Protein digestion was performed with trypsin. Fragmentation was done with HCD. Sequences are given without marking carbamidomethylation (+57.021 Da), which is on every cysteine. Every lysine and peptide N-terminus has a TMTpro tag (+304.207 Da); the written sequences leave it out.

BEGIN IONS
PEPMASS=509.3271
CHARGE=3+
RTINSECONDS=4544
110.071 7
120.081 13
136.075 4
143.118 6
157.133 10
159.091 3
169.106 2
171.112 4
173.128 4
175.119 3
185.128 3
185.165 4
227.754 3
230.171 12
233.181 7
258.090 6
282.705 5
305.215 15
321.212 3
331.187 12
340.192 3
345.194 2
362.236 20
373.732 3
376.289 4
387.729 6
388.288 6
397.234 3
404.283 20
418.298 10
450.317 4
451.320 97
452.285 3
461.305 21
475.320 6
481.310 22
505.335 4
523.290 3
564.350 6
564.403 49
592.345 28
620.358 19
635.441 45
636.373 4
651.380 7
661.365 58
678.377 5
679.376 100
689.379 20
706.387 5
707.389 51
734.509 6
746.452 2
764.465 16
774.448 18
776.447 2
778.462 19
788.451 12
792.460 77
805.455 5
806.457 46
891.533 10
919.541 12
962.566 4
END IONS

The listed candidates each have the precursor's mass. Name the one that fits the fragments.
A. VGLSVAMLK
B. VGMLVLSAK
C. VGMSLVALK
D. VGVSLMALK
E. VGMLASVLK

The answer is C. Counting the matched b and y ions gives 6 for A, 4 for B, 12 for C, 8 for D and 7 for E.

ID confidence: 0.99
Assignments:
- internal VA-CO, 143.118
- internal AL-CO, 157.133
- internal VA, 171.112
- internal AL, 185.128
- y2++, 282.705
- intact tag, 305.215
- a1+, 376.289
- b1+, 404.283
- y1+, 451.320
- b2+, 461.305
- a3+, 564.350
- y2+, 564.403
- b3+, 592.345
- y3+, 635.441
- a4+, 651.380
- b4-H2O+, 661.365
- b4+, 679.376
- y4+, 734.509
- a5+, 764.465
- b5-H2O+, 774.448
- b5+, 792.460
- b6+, 891.533
- b7+, 962.566